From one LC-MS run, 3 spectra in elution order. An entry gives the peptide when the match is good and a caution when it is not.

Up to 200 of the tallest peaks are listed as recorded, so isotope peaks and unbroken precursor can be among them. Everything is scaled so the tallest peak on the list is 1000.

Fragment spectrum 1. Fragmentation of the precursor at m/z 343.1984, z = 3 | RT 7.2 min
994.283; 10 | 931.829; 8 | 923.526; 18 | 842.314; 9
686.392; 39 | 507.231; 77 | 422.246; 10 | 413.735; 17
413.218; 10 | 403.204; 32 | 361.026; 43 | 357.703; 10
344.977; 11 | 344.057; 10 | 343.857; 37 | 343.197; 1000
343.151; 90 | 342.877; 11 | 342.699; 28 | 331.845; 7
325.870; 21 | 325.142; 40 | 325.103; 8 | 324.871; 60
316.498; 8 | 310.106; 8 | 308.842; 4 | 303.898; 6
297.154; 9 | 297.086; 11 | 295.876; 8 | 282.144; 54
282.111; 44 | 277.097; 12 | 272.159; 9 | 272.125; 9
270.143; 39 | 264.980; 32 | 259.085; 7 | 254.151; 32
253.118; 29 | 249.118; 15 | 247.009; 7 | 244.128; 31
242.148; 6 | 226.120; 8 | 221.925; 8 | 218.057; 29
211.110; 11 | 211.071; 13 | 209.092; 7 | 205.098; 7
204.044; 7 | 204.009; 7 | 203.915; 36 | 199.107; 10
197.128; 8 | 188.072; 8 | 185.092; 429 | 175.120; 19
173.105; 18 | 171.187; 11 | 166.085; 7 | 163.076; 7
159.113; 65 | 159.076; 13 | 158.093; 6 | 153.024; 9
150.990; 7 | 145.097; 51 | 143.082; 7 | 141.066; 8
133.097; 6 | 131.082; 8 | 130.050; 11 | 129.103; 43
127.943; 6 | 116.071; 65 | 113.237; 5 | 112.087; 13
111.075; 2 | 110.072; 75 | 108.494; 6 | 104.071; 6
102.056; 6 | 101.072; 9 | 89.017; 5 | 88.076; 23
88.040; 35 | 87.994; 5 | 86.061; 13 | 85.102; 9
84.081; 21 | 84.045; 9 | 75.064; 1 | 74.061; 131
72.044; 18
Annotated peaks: no assignments
Peptide matches: unidentified
Measured neutral mass: 1026.573 Da

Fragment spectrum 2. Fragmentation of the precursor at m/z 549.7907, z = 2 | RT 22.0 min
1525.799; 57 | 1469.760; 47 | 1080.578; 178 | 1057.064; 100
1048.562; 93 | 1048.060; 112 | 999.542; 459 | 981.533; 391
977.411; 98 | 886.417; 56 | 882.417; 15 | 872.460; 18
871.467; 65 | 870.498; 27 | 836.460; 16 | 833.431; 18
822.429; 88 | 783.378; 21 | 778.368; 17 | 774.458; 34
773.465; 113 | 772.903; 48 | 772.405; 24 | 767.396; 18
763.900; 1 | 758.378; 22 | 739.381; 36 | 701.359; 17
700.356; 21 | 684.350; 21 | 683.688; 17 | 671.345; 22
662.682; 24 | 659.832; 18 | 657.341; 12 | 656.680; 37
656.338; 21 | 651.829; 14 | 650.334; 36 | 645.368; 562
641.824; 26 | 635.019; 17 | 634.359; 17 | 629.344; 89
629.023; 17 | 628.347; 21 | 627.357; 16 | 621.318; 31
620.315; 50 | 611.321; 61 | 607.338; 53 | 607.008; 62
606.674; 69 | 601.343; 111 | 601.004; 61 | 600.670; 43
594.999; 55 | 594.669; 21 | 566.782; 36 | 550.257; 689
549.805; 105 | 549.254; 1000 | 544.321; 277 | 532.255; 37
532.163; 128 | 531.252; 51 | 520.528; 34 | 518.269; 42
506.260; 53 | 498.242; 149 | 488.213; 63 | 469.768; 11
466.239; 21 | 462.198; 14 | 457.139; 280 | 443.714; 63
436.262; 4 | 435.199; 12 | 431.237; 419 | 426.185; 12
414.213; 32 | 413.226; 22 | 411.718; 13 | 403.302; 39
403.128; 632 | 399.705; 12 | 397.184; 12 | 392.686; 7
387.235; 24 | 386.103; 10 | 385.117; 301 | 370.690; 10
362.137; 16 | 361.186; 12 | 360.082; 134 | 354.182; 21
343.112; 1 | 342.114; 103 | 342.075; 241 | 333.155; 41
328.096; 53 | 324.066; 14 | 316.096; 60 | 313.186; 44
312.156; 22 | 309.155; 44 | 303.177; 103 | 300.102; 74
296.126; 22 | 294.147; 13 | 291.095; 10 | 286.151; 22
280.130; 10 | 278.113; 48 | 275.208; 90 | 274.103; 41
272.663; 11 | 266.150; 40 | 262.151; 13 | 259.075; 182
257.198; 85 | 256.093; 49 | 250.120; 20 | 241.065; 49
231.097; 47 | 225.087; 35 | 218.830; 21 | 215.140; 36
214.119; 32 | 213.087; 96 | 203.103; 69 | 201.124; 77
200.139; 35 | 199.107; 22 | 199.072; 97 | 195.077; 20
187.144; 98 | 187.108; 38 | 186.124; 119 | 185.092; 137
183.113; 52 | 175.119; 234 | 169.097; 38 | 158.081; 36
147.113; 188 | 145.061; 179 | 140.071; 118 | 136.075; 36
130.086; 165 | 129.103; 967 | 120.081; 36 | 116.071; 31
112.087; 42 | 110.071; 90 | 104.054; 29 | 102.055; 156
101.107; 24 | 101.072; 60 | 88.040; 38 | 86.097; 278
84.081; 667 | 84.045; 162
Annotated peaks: no assignments
Peptide matches: no peptide assigned
Measured neutral mass: 1097.567 Da

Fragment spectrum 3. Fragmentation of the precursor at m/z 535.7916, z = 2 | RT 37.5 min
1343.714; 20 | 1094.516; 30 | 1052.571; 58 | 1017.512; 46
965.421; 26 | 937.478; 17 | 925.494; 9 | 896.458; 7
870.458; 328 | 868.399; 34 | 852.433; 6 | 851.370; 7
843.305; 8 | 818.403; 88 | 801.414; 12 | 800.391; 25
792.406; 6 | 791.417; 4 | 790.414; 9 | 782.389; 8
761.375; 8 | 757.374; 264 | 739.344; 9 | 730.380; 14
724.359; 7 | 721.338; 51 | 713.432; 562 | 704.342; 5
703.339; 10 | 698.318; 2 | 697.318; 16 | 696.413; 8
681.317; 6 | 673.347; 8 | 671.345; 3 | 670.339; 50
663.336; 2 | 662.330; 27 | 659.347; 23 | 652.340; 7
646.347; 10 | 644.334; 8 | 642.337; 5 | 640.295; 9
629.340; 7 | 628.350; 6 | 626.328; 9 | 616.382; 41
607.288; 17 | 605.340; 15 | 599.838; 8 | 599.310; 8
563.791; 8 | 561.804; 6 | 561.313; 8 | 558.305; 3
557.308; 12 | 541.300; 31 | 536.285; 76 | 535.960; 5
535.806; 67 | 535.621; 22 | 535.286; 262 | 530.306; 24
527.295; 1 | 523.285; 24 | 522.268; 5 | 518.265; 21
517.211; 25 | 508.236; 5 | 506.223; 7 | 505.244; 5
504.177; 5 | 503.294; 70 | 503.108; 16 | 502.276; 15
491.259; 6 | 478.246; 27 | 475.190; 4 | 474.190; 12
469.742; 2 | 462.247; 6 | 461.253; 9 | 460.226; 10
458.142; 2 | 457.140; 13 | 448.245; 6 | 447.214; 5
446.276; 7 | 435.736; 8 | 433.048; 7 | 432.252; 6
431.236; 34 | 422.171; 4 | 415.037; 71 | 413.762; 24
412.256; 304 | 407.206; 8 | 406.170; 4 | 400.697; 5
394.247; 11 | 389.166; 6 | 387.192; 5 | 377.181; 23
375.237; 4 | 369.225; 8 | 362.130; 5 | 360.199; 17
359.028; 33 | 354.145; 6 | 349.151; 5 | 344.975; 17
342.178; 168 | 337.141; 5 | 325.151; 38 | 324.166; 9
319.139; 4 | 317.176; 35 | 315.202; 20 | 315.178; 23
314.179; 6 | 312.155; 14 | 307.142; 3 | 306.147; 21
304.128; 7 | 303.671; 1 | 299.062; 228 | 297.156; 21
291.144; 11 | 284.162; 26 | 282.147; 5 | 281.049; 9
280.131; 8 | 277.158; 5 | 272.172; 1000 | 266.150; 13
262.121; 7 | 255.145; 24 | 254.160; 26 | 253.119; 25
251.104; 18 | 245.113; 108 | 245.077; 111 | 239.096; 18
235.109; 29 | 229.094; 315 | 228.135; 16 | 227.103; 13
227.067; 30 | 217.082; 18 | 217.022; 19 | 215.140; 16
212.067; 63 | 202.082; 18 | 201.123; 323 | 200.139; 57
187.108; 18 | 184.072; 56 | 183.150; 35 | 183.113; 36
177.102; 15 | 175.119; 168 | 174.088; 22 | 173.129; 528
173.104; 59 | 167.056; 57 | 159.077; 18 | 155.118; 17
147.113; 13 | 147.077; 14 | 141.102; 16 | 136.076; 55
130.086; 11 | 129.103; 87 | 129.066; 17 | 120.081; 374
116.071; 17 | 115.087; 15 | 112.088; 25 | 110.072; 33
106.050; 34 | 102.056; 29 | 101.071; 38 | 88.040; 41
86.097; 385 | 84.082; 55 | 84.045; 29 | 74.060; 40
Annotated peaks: y1 = 147.11 | y3 = 315.20 | y4 = 412.26 | y5 = 541.30 | y6 = 670.34 | y7 = 757.37 | y8 = 870.46 | y8(2+) = 435.74 | b2 = 201.12 | y1-H2O = 129.10 | y1-NH3 = 130.09 | y2-H2O = 200.14 | y4-H2O = 394.25 | y5-H2O = 523.29 | y6-H2O = 652.34 | b2-H2O = 183.11 | a1 = 74.06 | a2 = 173.13 | internal PPA = 266.15 | imm E-H2O = 84.05 | imm K-NH3 = 84.08 | imm L/I = 86.10 | imm E = 102.06 | y6 13C = 671.35
Peptide matches:
#1 TVISEEPPAK 0.90
Calculated monoisotopic mass: 1069.5655 Da | Measured neutral mass: 1069.569 Da

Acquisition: Sample species: Homo sapiens. Sample conditions: extract: MHC class I immunoprecipitated peptides. Undigested sample; no protease applied. Data were collected on orbitrap.